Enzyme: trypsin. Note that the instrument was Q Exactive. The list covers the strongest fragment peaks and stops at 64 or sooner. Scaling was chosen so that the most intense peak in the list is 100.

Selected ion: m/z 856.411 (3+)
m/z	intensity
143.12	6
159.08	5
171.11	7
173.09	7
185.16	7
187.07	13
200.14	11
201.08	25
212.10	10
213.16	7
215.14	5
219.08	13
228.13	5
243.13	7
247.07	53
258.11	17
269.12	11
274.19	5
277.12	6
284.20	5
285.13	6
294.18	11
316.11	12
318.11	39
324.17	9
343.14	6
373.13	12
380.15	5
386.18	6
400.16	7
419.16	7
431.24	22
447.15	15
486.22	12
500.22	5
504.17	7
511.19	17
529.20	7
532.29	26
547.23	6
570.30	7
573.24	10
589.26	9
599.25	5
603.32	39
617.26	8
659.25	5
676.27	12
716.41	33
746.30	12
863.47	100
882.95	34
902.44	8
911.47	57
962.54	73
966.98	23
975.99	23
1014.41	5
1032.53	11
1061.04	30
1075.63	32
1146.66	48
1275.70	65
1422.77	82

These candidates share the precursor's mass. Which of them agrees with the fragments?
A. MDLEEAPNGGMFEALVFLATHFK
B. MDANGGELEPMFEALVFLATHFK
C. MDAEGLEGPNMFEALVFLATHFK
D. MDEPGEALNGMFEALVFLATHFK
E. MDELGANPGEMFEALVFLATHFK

Answer: C
Matched b and y ions by option: 13 for A, 14 for B, 23 for C, 14 for D and 15 for E.

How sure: very high
Annotated peaks: 294.18 is y2 | 431.24 is y3 | 532.29 is y4 | 603.32 is y5 | 716.41 is y6 | 863.47 is y7 | 962.54 is y8 | 1075.63 is y9 | 1146.66 is y10 | 1275.70 is y11 | 1422.77 is y12 | 882.95 is y15²⁺ | 911.47 is y16²⁺ | 975.99 is y17²⁺ | 1032.53 is y18²⁺ | 1061.04 is y19²⁺ | 247.07 is b2 | 318.11 is b3 | 447.15 is b4 | 504.17 is b5 | 617.26 is b6 | 746.30 is b7 | 1014.41 is b10 | 966.98 is y17-H2O²⁺ | 599.25 is b6-H2O | 219.08 is a2 | 419.16 is a4 | 589.26 is a6 | 143.12 is int GL-CO | 171.11 is int GL | 173.09 is int AT | 185.16 is int LV-CO | 187.07 is int DA | 212.10 is int PN | 213.16 is int LV | 215.14 is int LE-CO | 243.13 is int LE | 258.11 is int AEG | 269.12 is int GPN | 277.12 is int FE | 284.20 is int ALV | 285.13 is int HF | 316.11 is int DAE | 343.14 is int PNM | 373.13 is int DAEG | 400.16 is int GPNM